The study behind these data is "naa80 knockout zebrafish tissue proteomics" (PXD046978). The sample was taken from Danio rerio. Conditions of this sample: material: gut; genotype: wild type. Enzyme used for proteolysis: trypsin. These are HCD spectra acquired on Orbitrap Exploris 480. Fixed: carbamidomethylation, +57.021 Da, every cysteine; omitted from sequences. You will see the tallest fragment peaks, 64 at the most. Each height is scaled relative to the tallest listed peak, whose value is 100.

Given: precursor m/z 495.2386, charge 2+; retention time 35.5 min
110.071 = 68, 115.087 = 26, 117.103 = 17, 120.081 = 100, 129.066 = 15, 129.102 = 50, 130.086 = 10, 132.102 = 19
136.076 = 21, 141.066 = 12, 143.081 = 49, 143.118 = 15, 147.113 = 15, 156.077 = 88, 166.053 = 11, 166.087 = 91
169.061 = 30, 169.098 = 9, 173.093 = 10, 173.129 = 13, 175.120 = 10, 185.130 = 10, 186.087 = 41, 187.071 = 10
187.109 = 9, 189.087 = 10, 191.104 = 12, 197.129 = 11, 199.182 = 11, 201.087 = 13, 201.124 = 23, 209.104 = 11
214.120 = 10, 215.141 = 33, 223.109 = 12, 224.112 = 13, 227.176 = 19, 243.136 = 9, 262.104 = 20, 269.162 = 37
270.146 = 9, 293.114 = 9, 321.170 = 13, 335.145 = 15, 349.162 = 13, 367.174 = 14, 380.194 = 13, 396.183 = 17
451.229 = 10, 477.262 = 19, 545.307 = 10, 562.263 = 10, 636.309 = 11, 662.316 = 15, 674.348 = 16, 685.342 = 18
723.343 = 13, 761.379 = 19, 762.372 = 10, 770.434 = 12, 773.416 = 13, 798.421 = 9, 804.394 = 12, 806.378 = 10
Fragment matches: Imm-H 110.071 | Imm-F 120.081 | y1 166.087 | b2-NH3 169.061 | b2 186.087 | internal LEH 380.194 | internal LEHA 451.229 | y5 562.263 | b6 636.309 | b7 723.343 | y7 804.394 | b8-H2O 806.378
Leading candidate: GQLEHASTF
ID confidence: 98%
Modified residues: none
Elemental formula: C43H64N12O15
Calculated mass: 988.4614 Da
Intensity explained: 31%
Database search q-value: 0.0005
Observed mass: 988.463 Da
Residues the ladder does not order: G1-Q2, L3-E4, H5-A6